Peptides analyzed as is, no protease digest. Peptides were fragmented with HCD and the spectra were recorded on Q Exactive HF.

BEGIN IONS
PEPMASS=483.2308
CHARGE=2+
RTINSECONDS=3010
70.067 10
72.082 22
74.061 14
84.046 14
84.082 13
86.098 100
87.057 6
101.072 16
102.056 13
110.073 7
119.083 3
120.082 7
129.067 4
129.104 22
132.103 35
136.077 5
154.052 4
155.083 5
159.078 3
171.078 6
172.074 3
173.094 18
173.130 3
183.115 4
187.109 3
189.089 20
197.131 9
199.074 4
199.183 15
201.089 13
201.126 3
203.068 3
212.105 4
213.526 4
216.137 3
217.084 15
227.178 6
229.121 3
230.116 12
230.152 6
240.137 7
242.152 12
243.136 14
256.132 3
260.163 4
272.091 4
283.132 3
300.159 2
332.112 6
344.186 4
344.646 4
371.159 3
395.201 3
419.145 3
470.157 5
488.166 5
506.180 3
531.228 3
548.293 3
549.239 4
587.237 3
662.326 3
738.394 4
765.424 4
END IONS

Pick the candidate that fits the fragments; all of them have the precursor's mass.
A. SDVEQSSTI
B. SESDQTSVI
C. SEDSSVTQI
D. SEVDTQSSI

SEDSSVTQI, choice C. Totals of matched b and y ions: 2 for A, 4 for B, 6 for C and 2 for D.

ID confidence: confident, 99%
Fragment ions:
| m/z | ion |
|---|---|
| 72.08 | imm(V) |
| 74.06 | imm(T) |
| 84.05 | imm(E-18) |
| 86.10 | imm(L/I) |
| 101.07 | imm(Q) |
| 102.06 | imm(E) |
| 132.10 | y1 |
| 173.13 | VT-28 internal |
| 183.12 | VT-18 internal |
| 187.11 | SV internal |
| 189.09 | a2 |
| 199.07 | b2-18 |
| 201.13 | VT internal |
| 203.07 | DS internal |
| 212.11 | TQ-18 internal |
| 217.08 | b2 |
| 230.12 | TQ internal |
| 242.15 | y2-18 |
| 243.14 | y2-17 |
| 260.16 | y2 |
| 332.11 | b3 |
| 344.19 | y3-17 |
| 419.15 | b4 |
| 488.17 | b5-18 |
| 506.18 | b5 |
| 587.24 | b6-18 |